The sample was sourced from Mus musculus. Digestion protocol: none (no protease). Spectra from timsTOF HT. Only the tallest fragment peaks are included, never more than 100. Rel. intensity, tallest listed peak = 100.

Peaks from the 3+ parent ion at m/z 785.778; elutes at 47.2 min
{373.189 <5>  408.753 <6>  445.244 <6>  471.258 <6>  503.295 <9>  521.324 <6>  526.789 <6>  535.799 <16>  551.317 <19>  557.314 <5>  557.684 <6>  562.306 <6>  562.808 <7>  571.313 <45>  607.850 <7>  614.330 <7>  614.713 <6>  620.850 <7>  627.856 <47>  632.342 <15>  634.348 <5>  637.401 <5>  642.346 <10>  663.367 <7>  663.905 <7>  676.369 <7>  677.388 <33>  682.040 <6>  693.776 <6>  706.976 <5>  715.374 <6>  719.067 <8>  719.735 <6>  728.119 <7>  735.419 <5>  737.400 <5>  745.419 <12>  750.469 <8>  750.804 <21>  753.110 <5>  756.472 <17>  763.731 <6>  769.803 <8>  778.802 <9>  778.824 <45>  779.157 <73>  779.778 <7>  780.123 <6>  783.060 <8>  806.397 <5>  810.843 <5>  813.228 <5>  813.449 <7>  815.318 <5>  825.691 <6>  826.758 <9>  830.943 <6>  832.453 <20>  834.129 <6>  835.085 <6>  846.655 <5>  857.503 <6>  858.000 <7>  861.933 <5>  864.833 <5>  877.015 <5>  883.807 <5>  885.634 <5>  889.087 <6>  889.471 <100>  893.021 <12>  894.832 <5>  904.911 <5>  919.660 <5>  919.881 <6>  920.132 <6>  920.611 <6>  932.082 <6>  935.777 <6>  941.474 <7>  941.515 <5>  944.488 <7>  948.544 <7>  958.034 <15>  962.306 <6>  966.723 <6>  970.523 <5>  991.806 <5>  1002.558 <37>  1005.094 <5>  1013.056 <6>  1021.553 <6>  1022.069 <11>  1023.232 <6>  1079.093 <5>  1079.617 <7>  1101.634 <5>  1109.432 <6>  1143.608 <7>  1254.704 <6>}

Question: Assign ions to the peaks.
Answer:
* 445.244 = y8++
* 503.295 = y4
* 526.789 = b10-H2O++
* 535.799 = b10++
* 551.317 = y10++
* 562.306 = b11-H2O++
* 562.808 = b11-NH3++
* 571.313 = b5
* 607.850 = y11++
* 614.330 = y5-H2O
* 627.856 = b12++
* 632.342 = y5
* 642.346 = b6
* 677.388 = b13++
* 745.419 = y6
* 779.778 = precursor-H2O+++
* 832.453 = y7
* 857.503 = y16++
* 858.000 = y16++ iso1
* 889.471 = y8
* 893.021 = y17++
* 948.544 = y18-H2O++
* 1002.558 = y9
* 1013.056 = y19-NH3++
* 1021.553 = y19++
* 1101.634 = y10
* 1254.704 = b12

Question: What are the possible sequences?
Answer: SLLQEAKTQAALVLGSLEARKE (0.99)